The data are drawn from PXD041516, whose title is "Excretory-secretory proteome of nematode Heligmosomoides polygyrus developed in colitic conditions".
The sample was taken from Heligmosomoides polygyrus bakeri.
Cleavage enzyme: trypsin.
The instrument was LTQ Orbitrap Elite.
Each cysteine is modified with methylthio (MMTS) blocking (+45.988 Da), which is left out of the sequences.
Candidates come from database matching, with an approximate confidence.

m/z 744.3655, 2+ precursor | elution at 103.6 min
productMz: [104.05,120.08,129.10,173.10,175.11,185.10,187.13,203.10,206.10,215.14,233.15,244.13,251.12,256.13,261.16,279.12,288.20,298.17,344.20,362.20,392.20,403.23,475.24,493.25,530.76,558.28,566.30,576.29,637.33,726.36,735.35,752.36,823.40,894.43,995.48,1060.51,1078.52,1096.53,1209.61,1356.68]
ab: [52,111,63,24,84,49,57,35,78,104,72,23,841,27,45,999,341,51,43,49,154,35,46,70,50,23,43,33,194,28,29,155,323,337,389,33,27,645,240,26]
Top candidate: MFITTAADAYDLR (99%)
PTMs: none
Formula: C66H102N16O21S
Monoisotopic mass: 1486.7126 Da
Precursor mass error: +2.6 ppm
Measured neutral mass: 1486.716 Da
Order not fixed by the main ion series: L12-R13
Explained peaks: M immonium (104.05) | F immonium (120.08) | int. TT (203.10) | int. IT (215.14) | int. TAA (244.13) | a2 (251.12) | b2 (279.12) | y2 (288.20) | b3 (392.20) | y3 (403.23) | b4-18 (475.24) | b4 (493.25) | y4 (566.30) | b5-18 (576.29) | y5 (637.33) | parent-18^2 (735.35) | y6 (752.36) | y7 (823.40) | y8 (894.43) | y9 (995.48) | y10-18 (1078.52) | y10 (1096.53) | y11 (1209.61) | y12 (1356.68)